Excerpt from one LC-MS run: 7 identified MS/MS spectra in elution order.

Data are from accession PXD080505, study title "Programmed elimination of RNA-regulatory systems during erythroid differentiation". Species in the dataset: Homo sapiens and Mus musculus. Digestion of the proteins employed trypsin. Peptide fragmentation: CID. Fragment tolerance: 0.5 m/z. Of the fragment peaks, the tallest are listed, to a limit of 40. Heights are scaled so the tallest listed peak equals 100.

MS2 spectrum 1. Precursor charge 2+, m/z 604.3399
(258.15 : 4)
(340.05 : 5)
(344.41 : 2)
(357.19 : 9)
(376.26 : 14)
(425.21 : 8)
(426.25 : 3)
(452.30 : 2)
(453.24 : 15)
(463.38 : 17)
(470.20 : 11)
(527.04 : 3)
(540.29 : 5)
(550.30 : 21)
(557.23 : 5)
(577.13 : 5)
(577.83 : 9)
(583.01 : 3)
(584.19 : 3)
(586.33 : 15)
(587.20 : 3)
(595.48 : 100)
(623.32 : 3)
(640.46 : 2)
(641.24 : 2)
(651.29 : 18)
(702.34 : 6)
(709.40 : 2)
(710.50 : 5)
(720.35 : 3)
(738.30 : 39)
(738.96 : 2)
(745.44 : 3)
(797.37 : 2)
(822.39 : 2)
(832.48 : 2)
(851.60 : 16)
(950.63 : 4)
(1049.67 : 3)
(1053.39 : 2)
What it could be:
  QEVISTSSK(+229.16) (99%)
Mass error: -0.5 ppm | Order taken from the database: Q1-E2
Fragment ions: b2 at 258.15 | b3-NH3 at 340.05 | b3 at 357.19 | y1 at 376.26 | b4-H2O at 452.30 | b4-NH3 at 453.24 | y2 at 463.38 | b4 at 470.20 | y3 at 550.30 | b5 at 557.23 | parent-H2O++ at 595.48 | b6-H2O at 640.46 | b6-NH3 at 641.24 | y4 at 651.29 | y5-H2O at 720.35 | y5 at 738.30 | b7 at 745.44 | b8 at 832.48 | y6 at 851.60 | y7 at 950.63

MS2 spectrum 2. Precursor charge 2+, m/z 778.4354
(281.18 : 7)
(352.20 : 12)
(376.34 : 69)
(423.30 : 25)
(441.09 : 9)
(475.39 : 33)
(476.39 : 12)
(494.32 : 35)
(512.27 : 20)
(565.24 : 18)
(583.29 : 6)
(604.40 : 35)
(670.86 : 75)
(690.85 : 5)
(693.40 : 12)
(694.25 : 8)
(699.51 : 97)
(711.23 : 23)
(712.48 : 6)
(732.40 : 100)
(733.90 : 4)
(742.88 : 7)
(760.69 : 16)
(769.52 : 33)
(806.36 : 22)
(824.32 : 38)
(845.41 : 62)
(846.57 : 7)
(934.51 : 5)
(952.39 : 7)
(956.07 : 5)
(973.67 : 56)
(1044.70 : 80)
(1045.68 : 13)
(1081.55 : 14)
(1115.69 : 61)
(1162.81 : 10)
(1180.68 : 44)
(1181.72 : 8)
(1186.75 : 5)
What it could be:
  ASGPGAAAQIQEVK(+229.16) (99%)
Mass error: -0.4 ppm | Order taken from the database: P4-G5
Fragment ions: b5-H2O at 352.20 | y1 at 376.34 | b6-H2O at 423.30 | b6 at 441.09 | y2 at 475.39 | y2 isotope at 476.39 | b7-H2O at 494.32 | b7 at 512.27 | b8-H2O at 565.24 | b8 at 583.29 | y3 at 604.40 | y11++ at 670.86 | b9-H2O at 693.40 | y12++ at 699.51 | b9 at 711.23 | y4 at 732.40 | y13-H2O++ at 733.90 | y13++ at 742.88 | parent-H2O++ at 769.52 | b10-H2O at 806.36 | b10 at 824.32 | y5 at 845.41 | y5 isotope at 846.57 | b11-H2O at 934.51 | b11 at 952.39 | y6 at 973.67 | y7 at 1044.70 | y7 isotope at 1045.68 | b12 at 1081.55 | y8 at 1115.69 | b13 at 1180.68 | b13 isotope at 1181.72 | y9 at 1186.75

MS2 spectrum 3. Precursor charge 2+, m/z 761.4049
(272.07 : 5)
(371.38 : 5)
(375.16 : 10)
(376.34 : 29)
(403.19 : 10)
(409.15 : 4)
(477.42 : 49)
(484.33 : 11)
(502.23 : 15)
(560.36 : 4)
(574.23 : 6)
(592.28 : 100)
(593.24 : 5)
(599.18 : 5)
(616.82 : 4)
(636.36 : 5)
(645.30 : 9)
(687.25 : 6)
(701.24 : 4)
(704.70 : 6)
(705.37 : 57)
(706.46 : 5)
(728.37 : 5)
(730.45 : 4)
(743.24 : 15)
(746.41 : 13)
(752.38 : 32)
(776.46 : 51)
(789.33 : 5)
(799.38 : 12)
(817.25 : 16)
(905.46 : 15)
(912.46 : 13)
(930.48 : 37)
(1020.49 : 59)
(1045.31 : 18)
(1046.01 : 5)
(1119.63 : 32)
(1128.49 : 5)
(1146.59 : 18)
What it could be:
  MTGLVDEAIDTK(+229.16) (99%)
Mass error: -0.4 ppm | Order taken from the database: M1-T2
Fragment ions: b3-H2O at 272.07 | a4 at 375.16 | y1 at 376.34 | b4 at 403.19 | y2 at 477.42 | b5-H2O at 484.33 | b5 at 502.23 | y8++ at 560.36 | y3-H2O at 574.23 | y3 at 592.28 | y3 isotope at 593.24 | b6-H2O at 599.18 | y9++ at 616.82 | y10-H2O++ at 636.36 | y10++ at 645.30 | y4 at 705.37 | y4 isotope at 706.46 | b7-H2O at 728.37 | b7 at 746.41 | parent-H2O++ at 752.38 | y5 at 776.46 | a8 at 789.33 | b8-H2O at 799.38 | b8 at 817.25 | y6 at 905.46 | b9-H2O at 912.46 | b9 at 930.48 | y7 at 1020.49 | b10 at 1045.31 | y8 at 1119.63 | b11-H2O at 1128.49 | b11 at 1146.59

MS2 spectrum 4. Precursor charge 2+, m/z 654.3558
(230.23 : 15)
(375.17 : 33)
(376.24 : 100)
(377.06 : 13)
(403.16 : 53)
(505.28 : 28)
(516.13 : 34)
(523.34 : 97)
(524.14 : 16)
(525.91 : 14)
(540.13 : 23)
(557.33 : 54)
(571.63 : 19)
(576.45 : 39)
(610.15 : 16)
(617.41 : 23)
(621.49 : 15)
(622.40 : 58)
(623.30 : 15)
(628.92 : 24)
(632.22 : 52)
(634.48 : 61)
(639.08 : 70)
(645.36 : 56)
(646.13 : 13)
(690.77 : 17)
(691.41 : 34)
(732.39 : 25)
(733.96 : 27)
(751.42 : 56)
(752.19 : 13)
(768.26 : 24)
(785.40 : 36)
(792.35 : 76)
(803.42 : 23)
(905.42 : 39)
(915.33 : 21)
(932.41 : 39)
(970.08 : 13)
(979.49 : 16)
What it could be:
  DNVDLVEFK(+229.16) (98%)
Mass error: -0.1 ppm | Order taken from the database: D1-N2, D4-L5, V6-E7
Fragment ions: b2 at 230.23 | y1 at 376.24 | y1 isotope at 377.06 | y2-H2O at 505.28 | y2 at 523.34 | b5-NH3 or y7++ at 540.13 | b5 at 557.33 | parent-H2O++ at 645.36 | y4 at 751.42 | b7-NH3 at 768.26 | b7 at 785.40 | b8-NH3 at 915.33 | b8 at 932.41 | y6 at 979.49

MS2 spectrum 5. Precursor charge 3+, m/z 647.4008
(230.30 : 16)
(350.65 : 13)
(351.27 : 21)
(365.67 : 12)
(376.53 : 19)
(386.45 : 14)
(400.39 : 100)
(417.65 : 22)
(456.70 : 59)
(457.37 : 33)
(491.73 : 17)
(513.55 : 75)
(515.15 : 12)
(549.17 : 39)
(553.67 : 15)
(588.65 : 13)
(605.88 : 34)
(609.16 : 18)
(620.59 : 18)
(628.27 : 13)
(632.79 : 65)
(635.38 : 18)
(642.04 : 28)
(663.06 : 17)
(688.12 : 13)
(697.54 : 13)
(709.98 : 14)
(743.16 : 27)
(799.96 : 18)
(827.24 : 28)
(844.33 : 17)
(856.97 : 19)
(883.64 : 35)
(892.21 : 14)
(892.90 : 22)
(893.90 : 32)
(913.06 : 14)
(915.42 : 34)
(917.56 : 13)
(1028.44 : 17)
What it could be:
  (+229.16)-K(+229.16)LVILANNC(+57.02)PALR (99%)
Mass error: -0.0 ppm | Order taken from the database: K1-V3, P10-A11
Fragment ions: y6++ at 365.67 | b3++ at 400.39 | y4 or b4++ at 456.70 | b5++ at 513.55 | y9++ at 515.15 | b6++ at 549.17 | b7++ at 605.88 | b8++ at 663.06 | b9++ at 743.16 | b11++ at 827.24 | b12++ at 883.64 | y8 at 915.42

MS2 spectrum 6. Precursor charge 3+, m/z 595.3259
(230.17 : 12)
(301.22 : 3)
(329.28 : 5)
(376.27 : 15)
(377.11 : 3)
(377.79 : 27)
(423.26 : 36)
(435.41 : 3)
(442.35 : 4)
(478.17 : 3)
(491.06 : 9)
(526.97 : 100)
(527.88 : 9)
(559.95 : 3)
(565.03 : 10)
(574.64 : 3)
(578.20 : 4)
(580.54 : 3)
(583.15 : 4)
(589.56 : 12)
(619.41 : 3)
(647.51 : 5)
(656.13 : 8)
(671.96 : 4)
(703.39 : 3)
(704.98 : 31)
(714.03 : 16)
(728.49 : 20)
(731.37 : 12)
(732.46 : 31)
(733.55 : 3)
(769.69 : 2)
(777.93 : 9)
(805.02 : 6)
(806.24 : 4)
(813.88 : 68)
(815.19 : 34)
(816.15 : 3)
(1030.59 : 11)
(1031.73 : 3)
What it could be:
  (+229.16)-VLC(+57.02)ELADLQDK(+229.16) + a sodium ion in place of a proton (+21.982 Da) (site open) (90%)
Fragment ions: a1 at 301.22 | b1 at 329.28 | y1 at 376.27 | y1 isotope at 377.11 | y5++ at 435.41 | b2 at 442.35 | b7++ at 526.97 | parent-H2O+++ at 589.56 | y3 at 619.41 | b9++ at 647.51 | y9++ at 671.96 | a4 at 703.39 | b10++ at 704.98 | y10++ at 728.49 | b4 at 731.37 | y4 at 732.46 | y4 isotope at 733.55

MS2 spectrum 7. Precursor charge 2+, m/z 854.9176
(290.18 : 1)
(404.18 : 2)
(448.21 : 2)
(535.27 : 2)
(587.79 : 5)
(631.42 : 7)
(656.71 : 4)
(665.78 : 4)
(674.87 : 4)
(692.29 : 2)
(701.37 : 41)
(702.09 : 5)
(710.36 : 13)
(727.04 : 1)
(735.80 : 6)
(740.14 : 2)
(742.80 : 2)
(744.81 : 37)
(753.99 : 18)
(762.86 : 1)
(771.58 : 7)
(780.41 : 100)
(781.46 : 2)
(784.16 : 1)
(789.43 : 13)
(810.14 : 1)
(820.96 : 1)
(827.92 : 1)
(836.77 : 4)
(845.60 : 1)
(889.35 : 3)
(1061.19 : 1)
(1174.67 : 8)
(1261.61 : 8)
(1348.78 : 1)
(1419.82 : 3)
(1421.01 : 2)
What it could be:
  (+229.16)-YFDSFGDLSSASAI (90%)
Mass error: +0.7 ppm | Order taken from the database: Y1-F5, G6-L8, S10-A11, S12-I14
Fragment ions: y3 at 290.18 | y5 at 448.21 | y6 at 535.27 | b5 at 889.35 | b8 at 1174.67 | b9 at 1261.61 | b11 at 1419.82 | b11 isotope at 1421.01